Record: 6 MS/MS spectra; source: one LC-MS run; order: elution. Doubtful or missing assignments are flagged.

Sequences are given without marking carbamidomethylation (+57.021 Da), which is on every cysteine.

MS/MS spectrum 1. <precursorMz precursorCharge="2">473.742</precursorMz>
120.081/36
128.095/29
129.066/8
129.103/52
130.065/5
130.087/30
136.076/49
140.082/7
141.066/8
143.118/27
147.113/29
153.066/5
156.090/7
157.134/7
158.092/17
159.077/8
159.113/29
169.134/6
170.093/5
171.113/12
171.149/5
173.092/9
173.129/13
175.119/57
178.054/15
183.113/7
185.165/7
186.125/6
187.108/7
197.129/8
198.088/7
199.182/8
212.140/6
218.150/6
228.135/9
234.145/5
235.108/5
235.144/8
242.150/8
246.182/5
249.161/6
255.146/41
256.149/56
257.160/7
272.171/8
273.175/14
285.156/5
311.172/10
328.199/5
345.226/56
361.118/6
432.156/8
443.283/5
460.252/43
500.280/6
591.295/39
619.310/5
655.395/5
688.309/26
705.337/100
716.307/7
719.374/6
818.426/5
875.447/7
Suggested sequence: AGINMDAVR
Match confidence: 99%
Bond coverage: 7 of 8
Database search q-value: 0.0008
Neutral mass: 945.469 Da
Identified fragments:
y6: 705.34
y1: 175.12
y3: 345.23
y4: 460.25
y5: 591.30
y6-NH3: 688.31
y1-NH3: 158.09
b2: 129.07
int NMDA: 432.16
b3: 242.15
y2-NH3: 257.16
y8: 875.45
int NMD: 361.12
y3-NH3: 328.20
y7: 818.43
int GIN: 285.16

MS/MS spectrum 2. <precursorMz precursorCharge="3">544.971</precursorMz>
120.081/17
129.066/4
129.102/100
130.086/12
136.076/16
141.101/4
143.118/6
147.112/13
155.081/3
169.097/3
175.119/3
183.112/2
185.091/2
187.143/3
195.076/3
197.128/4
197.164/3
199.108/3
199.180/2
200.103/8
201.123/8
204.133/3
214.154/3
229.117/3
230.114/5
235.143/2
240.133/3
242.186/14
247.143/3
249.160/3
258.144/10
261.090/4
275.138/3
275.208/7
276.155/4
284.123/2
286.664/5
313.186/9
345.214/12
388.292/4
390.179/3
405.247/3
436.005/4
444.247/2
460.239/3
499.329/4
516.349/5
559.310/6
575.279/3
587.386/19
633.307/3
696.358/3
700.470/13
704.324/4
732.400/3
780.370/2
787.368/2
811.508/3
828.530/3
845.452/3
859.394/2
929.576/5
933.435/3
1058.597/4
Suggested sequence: LKSDMETQIAQLKK
Match confidence: 99%
Bond coverage: 11 of 13
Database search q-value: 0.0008
Neutral mass: 1631.891 Da
Identified fragments:
y1-H2O: 129.10
y5: 587.39
b2: 242.19
y6: 700.47
y1: 147.11
y1-NH3: 130.09
int QIA: 313.19
y2: 275.21
y8: 929.58
y4: 516.35
y3: 388.29
b6: 704.32
b8: 933.44
y7-NH3: 811.51
y7: 828.53
b5: 575.28
y12++: 696.36
b4: 444.25
b7-H2O: 787.37

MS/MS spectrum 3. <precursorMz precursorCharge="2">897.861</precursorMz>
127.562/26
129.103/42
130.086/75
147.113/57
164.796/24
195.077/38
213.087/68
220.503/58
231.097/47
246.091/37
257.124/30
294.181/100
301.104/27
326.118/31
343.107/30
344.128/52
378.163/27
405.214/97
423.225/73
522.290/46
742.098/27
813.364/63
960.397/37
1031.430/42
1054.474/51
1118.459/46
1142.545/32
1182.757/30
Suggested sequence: ETMNNSSAM(ox)CMVEFK
Match confidence: 98%
Bond coverage: 9 of 14
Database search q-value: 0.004
Neutral mass: 1793.707 Da
Identified fragments:
y2: 294.18
y3-H2O: 405.21
y1-NH3: 130.09
y3: 423.23
b2-H2O: 213.09
y6: 813.36
y1: 147.11
b3-H2O: 344.13
y9-CH4SO: 1054.47
b2: 231.10
y4: 522.29
y9: 1118.46
y1-H2O: 129.10
y8: 1031.43
y7: 960.40
int MN: 246.09

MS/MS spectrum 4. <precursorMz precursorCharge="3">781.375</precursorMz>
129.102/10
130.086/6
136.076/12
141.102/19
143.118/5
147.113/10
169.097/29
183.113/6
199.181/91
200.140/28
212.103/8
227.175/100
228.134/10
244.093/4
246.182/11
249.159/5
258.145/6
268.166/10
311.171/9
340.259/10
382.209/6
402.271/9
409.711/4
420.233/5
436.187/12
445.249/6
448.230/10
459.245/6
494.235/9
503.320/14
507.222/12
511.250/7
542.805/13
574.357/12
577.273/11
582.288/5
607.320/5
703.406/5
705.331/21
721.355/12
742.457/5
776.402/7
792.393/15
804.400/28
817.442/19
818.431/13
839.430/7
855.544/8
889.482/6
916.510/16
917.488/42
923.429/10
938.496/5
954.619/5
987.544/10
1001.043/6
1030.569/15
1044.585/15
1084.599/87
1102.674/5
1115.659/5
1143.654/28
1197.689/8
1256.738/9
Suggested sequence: NLMM(ox)TRPAFGGNLMATIACEK
Match confidence: 60%
Alternative assignments: NLM(ox)MTRPAFGGNLMATIACEK (30%)
Neutral mass: 2341.103 Da
Identified fragments under the best match:
a2: 200.14
y7: 792.39
y4: 507.22
y3: 436.19
y6: 721.36
y1-H2O: 129.10
y8: 923.43
y1: 147.11
b2: 228.13
y2-H2O: 258.15
y1-NH3: 130.09
Further peaks fit a co-eluting peptide: LLLPNVHEQVIPAVNEATGVVK, charge 3, m/z 780.78; its peaks: b2 227.18, y2 246.18, b3 340.26, y4 402.27, y5 503.32, y6 574.36, y8 817.44, y9 916.51, y10 987.54, b9 1044.59, y11 1084.60, b10 1143.65, y12 1197.69, b11 1256.74

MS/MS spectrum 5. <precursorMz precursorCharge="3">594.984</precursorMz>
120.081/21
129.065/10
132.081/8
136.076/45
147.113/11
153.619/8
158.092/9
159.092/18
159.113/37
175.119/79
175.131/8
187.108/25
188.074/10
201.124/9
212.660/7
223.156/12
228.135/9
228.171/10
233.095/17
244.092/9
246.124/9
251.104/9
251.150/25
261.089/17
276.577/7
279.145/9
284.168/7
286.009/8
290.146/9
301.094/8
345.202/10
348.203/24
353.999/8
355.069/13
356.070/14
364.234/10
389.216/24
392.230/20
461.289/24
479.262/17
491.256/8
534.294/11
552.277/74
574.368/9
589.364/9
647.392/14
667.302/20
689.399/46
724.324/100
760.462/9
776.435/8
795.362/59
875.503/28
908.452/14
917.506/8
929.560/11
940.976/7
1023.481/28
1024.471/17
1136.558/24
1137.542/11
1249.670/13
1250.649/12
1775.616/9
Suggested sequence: VSPLHLIDIAGDYVDR
Match confidence: 99%
Bond coverage: 12 of 15
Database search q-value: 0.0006
Neutral mass: 1781.930 Da
Identified fragments:
y6: 724.32
y1: 175.12
y4: 552.28
y7: 795.36
int PLHLID: 689.40
immonium Y: 136.08
a2: 159.11
b8: 875.50
y9: 1023.48
int LH: 251.15
b2: 187.11
y10: 1136.56
int PLHL: 461.29
y3: 389.22
int PLH: 348.20
y5: 667.30
int HLID: 479.26
y8: 908.45
b6: 647.39
int LH-CO: 223.16
b5: 534.29
int AG: 129.07
int LHL: 364.23
int AGD: 244.09
b7: 760.46
int PLHLI: 574.37
y2: 290.15
y1-NH3: 158.09

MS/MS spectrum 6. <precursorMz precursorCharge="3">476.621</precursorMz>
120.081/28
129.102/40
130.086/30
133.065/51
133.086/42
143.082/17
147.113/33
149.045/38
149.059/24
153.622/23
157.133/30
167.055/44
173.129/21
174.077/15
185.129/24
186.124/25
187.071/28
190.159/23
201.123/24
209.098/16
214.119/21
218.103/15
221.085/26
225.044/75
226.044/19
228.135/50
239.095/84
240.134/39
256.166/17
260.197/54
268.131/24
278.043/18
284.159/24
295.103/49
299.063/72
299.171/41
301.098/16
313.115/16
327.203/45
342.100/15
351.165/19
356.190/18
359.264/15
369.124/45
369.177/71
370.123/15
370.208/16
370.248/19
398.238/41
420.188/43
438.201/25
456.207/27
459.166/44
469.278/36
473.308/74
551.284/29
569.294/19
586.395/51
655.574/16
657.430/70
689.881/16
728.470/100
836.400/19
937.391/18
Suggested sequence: EGVTSLIAAINVLK
Match confidence: 99%
Bond coverage: 8 of 13
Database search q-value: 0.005
Neutral mass: 1426.841 Da
Identified fragments:
y7: 728.47
y4: 473.31
b4-H2O: 369.18
y6: 657.43
y2: 260.20
y5: 586.40
int INV: 327.20
int AINV: 398.24
int AIN: 299.17
y1-H2O: 129.10
y1: 147.11
y1-NH3: 130.09
b2: 187.07
b5-H2O: 456.21
b3-H2O: 268.13
b6-H2O: 569.29
int IAA: 256.17
int AAIN: 370.21
y3: 359.26

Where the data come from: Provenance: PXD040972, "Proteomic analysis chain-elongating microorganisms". Sample details: organism: Clostridium kluyveri-dominated enrichment culture; material: cell pellet; medium: mineral medium. The peptides result from digestion with trypsin. MS/MS on Q Exactive, fragmentation by HCD.